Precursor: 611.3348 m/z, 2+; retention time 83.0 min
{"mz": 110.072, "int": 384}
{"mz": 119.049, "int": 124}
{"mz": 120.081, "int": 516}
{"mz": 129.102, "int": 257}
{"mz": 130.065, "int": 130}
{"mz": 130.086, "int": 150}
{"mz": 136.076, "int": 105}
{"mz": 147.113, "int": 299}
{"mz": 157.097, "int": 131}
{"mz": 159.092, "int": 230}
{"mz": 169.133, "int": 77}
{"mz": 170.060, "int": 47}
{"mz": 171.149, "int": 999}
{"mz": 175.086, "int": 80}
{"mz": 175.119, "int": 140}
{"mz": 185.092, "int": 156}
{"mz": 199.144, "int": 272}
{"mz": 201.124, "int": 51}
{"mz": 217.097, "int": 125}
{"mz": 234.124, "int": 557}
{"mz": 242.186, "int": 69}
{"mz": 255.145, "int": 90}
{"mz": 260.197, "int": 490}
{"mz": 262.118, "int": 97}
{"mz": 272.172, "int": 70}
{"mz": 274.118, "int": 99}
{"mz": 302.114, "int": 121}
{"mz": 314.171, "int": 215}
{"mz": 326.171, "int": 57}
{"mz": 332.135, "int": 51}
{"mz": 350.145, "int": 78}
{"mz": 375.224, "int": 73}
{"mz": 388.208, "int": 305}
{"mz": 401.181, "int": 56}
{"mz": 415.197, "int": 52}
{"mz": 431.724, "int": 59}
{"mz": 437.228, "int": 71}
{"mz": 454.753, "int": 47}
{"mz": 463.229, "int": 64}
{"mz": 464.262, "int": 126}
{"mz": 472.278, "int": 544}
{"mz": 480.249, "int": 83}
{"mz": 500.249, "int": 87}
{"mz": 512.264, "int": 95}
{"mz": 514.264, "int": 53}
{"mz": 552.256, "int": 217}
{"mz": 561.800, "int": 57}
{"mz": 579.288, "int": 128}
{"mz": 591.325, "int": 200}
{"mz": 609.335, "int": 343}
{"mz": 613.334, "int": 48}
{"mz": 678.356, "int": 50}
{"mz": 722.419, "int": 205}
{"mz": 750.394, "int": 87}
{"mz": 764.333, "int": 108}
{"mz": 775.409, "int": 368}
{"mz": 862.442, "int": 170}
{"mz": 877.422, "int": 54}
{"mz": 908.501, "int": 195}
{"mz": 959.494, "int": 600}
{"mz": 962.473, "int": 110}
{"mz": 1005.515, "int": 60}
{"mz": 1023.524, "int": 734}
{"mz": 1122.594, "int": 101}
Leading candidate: VVDWIHPDLK (99%)
Chemical formula: C58H88N14O15
Precursor error: -0.3 ppm
Protein match: Complement factor I (CFI, P05156)
Neutral mass: 1220.655 Da
Stretches of unproven order: none
Labelled peaks: 110.072 = imm. H, 129.102 = y1-H2O, 130.086 = y1-NH3, 147.113 = y1, 159.092 = imm. W, 171.149 = a2, 199.144 = b2, 242.186 = y2-H2O, 260.197 = y2, 274.118 = int(DW-CO), 302.114 = int(DW), 314.171 = b3, 326.171 = int(PDL), 350.145 = int(HPD), 375.224 = y3, 401.181 = int(VDW), 415.197 = int(DWI), 437.228 = int(WIH), 454.753 = y7^2, 463.229 = int(IHPD), 472.278 = y4, 500.249 = b4, 512.264 = y8^2, 514.264 = int(VDWI), 552.256 = int(DWIH), 561.800 = y9^2, 591.325 = y5-H2O, 609.335 = y5, 613.334 = b5, 722.419 = y6, 750.394 = b6, 908.501 = y7, 962.473 = b8, 1005.515 = y8-H2O, 1023.524 = y8, 1122.594 = y9

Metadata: Species of origin: Homo sapiens. Recorded for this sample: extract: depleted plasma, basic reversed-phase peptide fraction; fraction: 3. Method used for fragmentation: HCD.